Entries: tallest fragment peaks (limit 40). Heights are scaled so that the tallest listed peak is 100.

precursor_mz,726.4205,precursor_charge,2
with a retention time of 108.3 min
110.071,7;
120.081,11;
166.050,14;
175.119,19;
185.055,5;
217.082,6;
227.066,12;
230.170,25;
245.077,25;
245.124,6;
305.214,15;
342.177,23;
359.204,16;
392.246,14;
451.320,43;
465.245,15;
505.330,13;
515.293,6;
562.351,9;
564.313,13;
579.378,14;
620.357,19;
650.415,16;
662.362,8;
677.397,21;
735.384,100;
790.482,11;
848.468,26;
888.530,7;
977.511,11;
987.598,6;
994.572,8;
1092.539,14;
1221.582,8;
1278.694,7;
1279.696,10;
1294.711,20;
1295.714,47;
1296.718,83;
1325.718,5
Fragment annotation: 342.177 = y3-NH3 | 677.397 = b3 | 175.119 = y1 | 359.204 = y3 | 465.245 = b1 | 305.214 = intact tag | 564.313 = b2 | 120.081 = imm F | 790.482 = b4 | 994.572 = b6 | 662.362 = y6 | 888.530 = y8 | 987.598 = y9 | 245.124 = y2-NH3 | 515.293 = y5
Possible peptides: {"[TMTpro]-C[Carbamidomethyl]VLIFGVPSR": "very strong"}
Mass error: -1.8 ppm
Intensity explained: 25%
Bond coverage: 8 of 9
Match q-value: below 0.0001
Source protein: Delta-aminolevulinic acid dehydratase (ALAD, P13716)
Neutral mass: 1450.826 Da
Residues whose order the peaks leave open: P8-S9

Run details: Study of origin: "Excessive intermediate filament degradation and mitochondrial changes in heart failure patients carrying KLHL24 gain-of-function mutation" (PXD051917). The sample derives from Homo sapiens. The sample was digested using trypsin. Instrument used: Orbitrap Exploris 480. Fragmentation used: HCD.